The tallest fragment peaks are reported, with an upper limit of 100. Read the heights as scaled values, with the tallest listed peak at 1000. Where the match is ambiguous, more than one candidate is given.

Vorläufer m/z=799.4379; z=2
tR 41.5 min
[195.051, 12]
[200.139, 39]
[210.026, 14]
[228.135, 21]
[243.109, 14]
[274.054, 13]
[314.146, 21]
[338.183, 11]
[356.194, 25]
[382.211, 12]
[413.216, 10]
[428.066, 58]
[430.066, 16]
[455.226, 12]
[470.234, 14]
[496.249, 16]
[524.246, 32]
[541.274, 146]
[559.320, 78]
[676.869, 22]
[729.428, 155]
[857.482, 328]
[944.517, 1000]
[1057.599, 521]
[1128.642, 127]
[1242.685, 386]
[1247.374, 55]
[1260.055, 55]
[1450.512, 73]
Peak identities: {"y5": 559.320, "y7 +GL": 729.428, "y9 +GA": 857.482, "y10 +S": 944.517, "y11 +I": 1057.599, "y12 +A": 1128.642, "y13 +N": 1242.685, "b2 +NI": 228.135, "b3 +Q": 356.194, "b4 +N": 470.234, "b5 +A": 541.274, "y14-H2O++": 676.869, "b3-H2O": 338.183, "b5-NH3": 524.246, "a2": 200.139, "QN internal": 243.109, "QNA internal": 314.146, "LGNQ internal": 413.216}
Top hit: NIQNAISGAGLGNQIK
Conf.: confident
Lower-ranked matches: none
Calculated mass: 1596.8584 Da | Explained intensity: 90% | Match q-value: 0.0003

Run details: Cleaved with trypsin. Data were collected on Q Exactive.